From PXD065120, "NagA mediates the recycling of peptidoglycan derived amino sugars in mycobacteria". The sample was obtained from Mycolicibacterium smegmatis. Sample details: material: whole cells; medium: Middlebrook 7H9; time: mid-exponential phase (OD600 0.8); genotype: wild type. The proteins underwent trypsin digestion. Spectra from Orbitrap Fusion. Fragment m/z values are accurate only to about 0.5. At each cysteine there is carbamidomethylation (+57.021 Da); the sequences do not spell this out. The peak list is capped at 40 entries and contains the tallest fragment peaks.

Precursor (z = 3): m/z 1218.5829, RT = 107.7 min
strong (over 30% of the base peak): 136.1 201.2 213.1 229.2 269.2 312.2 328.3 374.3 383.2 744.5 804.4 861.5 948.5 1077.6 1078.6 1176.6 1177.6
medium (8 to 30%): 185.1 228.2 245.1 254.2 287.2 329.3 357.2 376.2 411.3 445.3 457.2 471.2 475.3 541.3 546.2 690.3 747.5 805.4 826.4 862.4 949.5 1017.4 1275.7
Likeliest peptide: DLVEDEGSGDIDFLVQGTLYPDVVESGGGSGTANIK - 0.90
Molecular formula: C157H245N39O61
Monoisotopic mass: 3652.7268 Da
Mass error: +0.0 ppm
Share of listed intensity explained: 66%
Cleavages seen: 17 of 35
Source protein: GMP synthase [glutamine-hydrolyzing] (guaA, A0QSV0)
Location: 315-350
Species: Mycolicibacterium smegmatis
Assignments:
ion	m/z
imm(Y)	136.1
a2	201.2
b2	229.2
b3	328.3
y3-NH3	357.2
y3	374.3
y4	445.3
b4	457.2
y5	546.2
y7	690.3
y16(2+)	744.5
y8	747.5
y9	804.4
y9 isotope	805.4
y17(2+)	826.4
y10	861.5
y10 isotope	862.4
y11	948.5
y11 isotope	949.5
b10	1017.4
y12	1077.6
y12 isotope	1078.6
y13	1176.6
y13 isotope	1177.6
y14	1275.7